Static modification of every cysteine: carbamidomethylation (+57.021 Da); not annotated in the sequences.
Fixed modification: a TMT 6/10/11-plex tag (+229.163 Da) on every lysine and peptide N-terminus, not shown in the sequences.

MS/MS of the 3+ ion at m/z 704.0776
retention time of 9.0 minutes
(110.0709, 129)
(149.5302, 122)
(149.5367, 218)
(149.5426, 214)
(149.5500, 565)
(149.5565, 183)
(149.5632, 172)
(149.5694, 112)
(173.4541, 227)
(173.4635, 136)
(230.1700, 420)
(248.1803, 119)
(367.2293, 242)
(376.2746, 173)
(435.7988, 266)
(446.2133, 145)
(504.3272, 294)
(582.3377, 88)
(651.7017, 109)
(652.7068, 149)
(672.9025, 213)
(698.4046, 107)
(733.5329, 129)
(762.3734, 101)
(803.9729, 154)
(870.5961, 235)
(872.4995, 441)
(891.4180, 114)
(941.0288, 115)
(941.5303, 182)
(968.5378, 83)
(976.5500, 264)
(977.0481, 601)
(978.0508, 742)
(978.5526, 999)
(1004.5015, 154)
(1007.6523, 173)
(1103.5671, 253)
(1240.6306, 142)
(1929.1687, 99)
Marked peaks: 110.0709 = imm H, 230.1700 = tag ion, 367.2293 = b1, 376.2746 = y1, 435.7988 = y3++, 446.2133 = b5++, 504.3272 = y4++, 698.4046 = prec-NH3+++, 733.5329 = y2, 762.3734 = b4, 803.9729 = y9++, 870.5961 = y3, 872.4995 = y10++, 891.4180 = b5, 1004.5015 = b6, 1007.6523 = y4, 1103.5671 = b7, 1240.6306 = b8
Likeliest peptide: HHEEEIVHHKK
Posterior probability: 99%
Competing matches: none close
Formula: C86[13C]12H155N24[15N]3O24; Matched intensity: 39%; Bond coverage: 9 of 10; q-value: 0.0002; Protein: ATPase inhibitor, mitochondrial (ATP5IF1, Q9UII2); Protein positions: 73-83; Species: Homo sapiens; Observed mass: 2109.211 Da

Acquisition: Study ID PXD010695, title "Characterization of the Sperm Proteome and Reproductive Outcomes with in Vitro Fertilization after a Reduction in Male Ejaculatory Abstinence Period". organism=Homo sapiens. Sample conditions: material: sperm from semen; clinical group: normal. Proteins were digested with trypsin. Fragment spectra were generated by HCD and measured on Orbitrap Fusion.